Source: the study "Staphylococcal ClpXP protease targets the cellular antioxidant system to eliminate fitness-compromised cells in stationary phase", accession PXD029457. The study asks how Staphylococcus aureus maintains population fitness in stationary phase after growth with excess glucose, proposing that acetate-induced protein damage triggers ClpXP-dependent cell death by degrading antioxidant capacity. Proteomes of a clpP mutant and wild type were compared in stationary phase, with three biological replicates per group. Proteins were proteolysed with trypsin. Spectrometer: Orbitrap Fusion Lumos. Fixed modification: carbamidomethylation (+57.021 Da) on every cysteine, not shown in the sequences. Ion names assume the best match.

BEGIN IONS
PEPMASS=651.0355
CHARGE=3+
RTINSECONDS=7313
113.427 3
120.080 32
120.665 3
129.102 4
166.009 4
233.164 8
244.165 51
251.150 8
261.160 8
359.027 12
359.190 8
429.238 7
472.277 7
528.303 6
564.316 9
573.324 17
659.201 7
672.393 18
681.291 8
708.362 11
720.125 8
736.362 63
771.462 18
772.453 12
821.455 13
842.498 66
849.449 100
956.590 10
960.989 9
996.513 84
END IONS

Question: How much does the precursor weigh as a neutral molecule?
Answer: 1950.085 Da. Working: subtract the proton mass 1.00728 from the m/z, then multiply by 3.

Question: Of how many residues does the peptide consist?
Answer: 18 residues long.

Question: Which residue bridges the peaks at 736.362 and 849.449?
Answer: Between the peaks lies a gap of 113.087, matching leucine or isoleucine (L/I), for which the residue mass is 113.084.

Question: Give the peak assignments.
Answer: 120.080 imm F, 129.102 y1-H2O, 233.164 int IF-CO, 244.165 y2, 251.150 b2, 261.160 int IF, 359.190 y3, 429.238 int VTLD, 472.277 y4, 564.316 b5, 573.324 y5, 672.393 y6, 736.362 b7, 771.462 y7, 821.455 a8, 842.498 y8, 849.449 b8, 996.513 b9

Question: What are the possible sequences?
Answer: HLLAEDGIFIAVVTLDPK
Probability: 99%
Also possible: none

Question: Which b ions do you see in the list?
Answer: b2, b5, b7, b8 and b9.

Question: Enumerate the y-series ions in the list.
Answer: y2, y3, y4, y5, y6, y7 and y8.

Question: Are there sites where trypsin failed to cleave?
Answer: Missed cleavages: none.